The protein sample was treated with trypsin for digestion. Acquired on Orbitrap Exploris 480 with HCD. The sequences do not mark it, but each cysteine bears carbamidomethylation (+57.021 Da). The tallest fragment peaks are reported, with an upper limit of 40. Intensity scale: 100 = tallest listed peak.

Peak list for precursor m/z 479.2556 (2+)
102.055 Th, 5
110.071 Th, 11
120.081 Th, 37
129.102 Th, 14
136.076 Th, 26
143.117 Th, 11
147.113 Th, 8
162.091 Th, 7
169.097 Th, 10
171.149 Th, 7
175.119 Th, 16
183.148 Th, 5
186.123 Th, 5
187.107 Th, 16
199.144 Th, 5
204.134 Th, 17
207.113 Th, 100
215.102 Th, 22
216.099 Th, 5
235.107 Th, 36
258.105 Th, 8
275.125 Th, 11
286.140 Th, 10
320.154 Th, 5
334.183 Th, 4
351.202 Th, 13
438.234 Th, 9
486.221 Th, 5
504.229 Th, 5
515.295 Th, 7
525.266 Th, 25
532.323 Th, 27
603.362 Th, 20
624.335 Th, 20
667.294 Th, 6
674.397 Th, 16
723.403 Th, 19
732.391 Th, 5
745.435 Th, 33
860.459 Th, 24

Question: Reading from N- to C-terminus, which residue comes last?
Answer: K, lysine.

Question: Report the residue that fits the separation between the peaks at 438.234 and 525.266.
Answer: The gap equals 87.032 and corresponds to serine (S), which has a residue mass of 87.032.

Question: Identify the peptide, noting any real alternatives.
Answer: SFVVSSFGK
Assignment confidence: 99%
Not ruled out: n/a

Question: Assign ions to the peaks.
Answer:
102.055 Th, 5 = ?
110.071 Th, 11 = ?
120.081 Th, 37 = immonium F
129.102 Th, 14 = y1-18
136.076 Th, 26 = ?
143.117 Th, 11 = ?
147.113 Th, 8 = y1
162.091 Th, 7 = ?
169.097 Th, 10 = ?
171.149 Th, 7 = internal-VV-28
175.119 Th, 16 = ?
183.148 Th, 5 = ?
186.123 Th, 5 = y2-18
187.107 Th, 16 = y2-17
199.144 Th, 5 = internal-VV
204.134 Th, 17 = y2
207.113 Th, 100 = a2
215.102 Th, 22 = ?
216.099 Th, 5 = ?
235.107 Th, 36 = b2
258.105 Th, 8 = ?
275.125 Th, 11 = ?
286.140 Th, 10 = ?
320.154 Th, 5 = ?
334.183 Th, 4 = ?
351.202 Th, 13 = y3
438.234 Th, 9 = y4
486.221 Th, 5 = ?
504.229 Th, 5 = ?
515.295 Th, 7 = ?
525.266 Th, 25 = y5
532.323 Th, 27 = ?
603.362 Th, 20 = ?
624.335 Th, 20 = y6
667.294 Th, 6 = ?
674.397 Th, 16 = ?
723.403 Th, 19 = y7
732.391 Th, 5 = ?
745.435 Th, 33 = ?
860.459 Th, 24 = ?

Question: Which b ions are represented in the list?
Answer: b2.

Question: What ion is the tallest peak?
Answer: m/z 207.113 is labelled a2, which refers to the first 2 residues (SF), charge 1+, minus CO.